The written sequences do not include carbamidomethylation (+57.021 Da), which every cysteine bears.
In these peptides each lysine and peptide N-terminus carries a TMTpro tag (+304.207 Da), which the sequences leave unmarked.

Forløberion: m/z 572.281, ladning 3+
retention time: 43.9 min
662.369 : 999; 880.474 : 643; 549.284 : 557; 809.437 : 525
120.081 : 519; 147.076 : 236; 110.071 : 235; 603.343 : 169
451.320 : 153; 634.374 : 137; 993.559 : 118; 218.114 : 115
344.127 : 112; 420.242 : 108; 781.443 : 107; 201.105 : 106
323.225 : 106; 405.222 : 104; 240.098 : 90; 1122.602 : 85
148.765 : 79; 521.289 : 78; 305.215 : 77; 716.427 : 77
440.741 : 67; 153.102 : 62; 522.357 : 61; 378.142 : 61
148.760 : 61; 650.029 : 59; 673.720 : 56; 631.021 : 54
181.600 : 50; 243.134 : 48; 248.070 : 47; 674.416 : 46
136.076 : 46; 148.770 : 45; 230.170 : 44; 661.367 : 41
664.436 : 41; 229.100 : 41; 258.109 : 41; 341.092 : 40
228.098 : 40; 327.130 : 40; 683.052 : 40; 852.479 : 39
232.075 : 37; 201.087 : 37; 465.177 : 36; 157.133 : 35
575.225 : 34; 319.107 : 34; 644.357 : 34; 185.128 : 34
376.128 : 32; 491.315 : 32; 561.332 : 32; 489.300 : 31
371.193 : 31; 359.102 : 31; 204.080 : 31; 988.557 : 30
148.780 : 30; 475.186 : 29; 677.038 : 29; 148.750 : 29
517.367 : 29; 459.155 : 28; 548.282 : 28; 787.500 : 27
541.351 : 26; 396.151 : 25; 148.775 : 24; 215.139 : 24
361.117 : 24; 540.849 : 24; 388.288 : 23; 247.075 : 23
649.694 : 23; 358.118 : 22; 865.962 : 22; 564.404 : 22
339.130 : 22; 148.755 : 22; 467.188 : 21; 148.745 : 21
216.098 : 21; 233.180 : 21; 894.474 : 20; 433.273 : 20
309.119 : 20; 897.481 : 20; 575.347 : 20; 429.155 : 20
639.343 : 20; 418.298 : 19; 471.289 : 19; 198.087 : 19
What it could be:
1. DELFALEQSCAQ - secure, 99%
Elemental formula: C67[13C]7H116N16[15N]2O26S
Share of listed intensity explained: 63%
Bonds covered: 11 of 11
Taxon: Mus musculus
Precursor neutral mass: 1713.821 Da
Order not fixed by the main ion series: none
Peak assignments: 662.369 = b3; 880.474 = b5; 549.284 = b2; 809.437 = b4; 120.081 = F immonium; 147.076 = y1; 634.374 = a3; 993.559 = b6; 218.114 = y2; 420.242 = b1; 781.443 = a4; 240.098 = internal EQ-18; 1122.602 = b7; 521.289 = a2; 305.215 = intact tag; 378.142 = y3; 243.134 = internal EL; 248.070 = internal SC; 258.109 = internal EQ; 852.479 = a5; 232.075 = internal CA; 201.087 = y2-17; 465.177 = y4; 157.133 = internal AL-28; 575.225 = y5-18; 319.107 = internal SCA; 644.357 = b3-18; 185.128 = internal AL; 376.128 = internal QSC; 371.193 = internal LEQ; 204.080 = internal CA-28; 215.139 = internal EL-28; 361.117 = y3-17; 358.118 = internal QSC-18; 216.098 = internal QS; 198.087 = internal QS-18

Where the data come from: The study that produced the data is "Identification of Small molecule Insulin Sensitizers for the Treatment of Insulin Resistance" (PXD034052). This one is from Mus musculus. Recorded for this sample: multiplex: pooled TMTpro-16plex channels of mixed experimental conditions. Proteins were digested with trypsin. Tandem mass spectra were obtained on Orbitrap Eclipse by means of HCD fragmentation.